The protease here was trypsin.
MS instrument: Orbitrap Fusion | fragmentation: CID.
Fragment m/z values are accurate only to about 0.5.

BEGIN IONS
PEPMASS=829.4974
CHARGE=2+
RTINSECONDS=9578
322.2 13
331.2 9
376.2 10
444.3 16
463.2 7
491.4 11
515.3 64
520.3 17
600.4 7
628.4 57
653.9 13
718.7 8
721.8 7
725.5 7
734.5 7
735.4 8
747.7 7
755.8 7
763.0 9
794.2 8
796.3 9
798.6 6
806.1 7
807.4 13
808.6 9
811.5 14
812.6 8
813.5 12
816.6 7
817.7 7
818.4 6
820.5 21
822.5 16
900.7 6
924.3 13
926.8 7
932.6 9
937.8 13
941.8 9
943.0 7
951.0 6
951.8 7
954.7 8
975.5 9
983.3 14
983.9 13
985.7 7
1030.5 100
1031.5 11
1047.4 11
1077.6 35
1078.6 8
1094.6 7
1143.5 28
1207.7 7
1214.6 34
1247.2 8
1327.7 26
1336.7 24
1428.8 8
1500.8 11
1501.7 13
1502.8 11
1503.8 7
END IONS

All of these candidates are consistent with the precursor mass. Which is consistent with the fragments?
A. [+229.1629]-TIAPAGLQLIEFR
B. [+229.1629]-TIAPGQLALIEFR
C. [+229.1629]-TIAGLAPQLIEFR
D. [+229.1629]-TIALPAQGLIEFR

Pick D, [+229.1629]-TIALPAQGLIEFR. How many b and y ions match? 11 for A, 10 for B, 10 for C and 16 for D.

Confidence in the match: 0.99
Fragment ions: 322.2 = y2; 1030.5 = y9; 1143.5 = y10; 1214.6 = y11; 1327.7 = y12; 331.2 = b1; 444.3 = b2; 515.3 = b3; 628.4 = b4; 725.5 = b5; 796.3 = b6; 1094.6 = b9; 1207.7 = b10; 1336.7 = b11; 1077.6 = b9-NH3; 600.4 = a4; 820.5 = precursor-H2O++; 1031.5 = y9 isotope; 1078.6 = b9-NH3 isotope